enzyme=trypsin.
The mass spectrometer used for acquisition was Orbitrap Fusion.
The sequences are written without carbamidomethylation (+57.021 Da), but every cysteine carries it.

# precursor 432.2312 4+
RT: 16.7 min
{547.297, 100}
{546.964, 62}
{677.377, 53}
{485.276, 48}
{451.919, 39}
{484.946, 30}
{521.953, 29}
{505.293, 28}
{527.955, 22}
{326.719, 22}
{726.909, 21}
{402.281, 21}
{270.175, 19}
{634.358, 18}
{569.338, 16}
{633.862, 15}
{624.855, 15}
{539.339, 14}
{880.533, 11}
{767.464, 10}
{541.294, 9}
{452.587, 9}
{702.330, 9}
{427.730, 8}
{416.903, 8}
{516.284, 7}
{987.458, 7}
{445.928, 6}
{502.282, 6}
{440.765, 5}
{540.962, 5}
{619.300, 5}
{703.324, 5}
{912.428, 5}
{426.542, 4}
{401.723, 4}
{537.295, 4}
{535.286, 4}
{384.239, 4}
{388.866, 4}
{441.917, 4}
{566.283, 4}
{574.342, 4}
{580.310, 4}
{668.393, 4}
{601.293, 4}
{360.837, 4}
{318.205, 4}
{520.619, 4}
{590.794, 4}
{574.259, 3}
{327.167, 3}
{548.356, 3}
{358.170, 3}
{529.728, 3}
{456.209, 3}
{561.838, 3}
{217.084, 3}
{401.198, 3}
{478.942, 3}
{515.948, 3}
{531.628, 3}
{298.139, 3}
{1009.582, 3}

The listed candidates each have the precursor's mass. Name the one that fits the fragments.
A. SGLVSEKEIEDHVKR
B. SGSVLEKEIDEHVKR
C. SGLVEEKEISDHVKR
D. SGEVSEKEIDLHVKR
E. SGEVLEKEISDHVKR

The peptide is SGEVSEKEIDLHVKR (D).

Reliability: 99%
What each peak is:
| m/z | ion |
|---|---|
| 547.30 | y14^3+i |
| 546.96 | y14^3 |
| 677.38 | y11^2 |
| 485.28 | y12^3+i |
| 451.92 | y11^3 |
| 484.95 | y12^3 |
| 505.29 | y8^2 |
| 527.96 | y13^3 |
| 326.72 | y5^2 |
| 726.91 | y12^2 |
| 402.28 | y3 |
| 270.18 | y4^2 |
| 634.36 | y10^2+i |
| 569.34 | y9^2 |
| 633.86 | y10^2 |
| 624.86 | y10-H2O^2 |
| 539.34 | y4 |
| 880.53 | y7 |
| 427.73 | parent-H2O^4 |
| 440.77 | y7^2 |
| 318.21 | y5-NH3^2 |
| 1009.58 | y8 |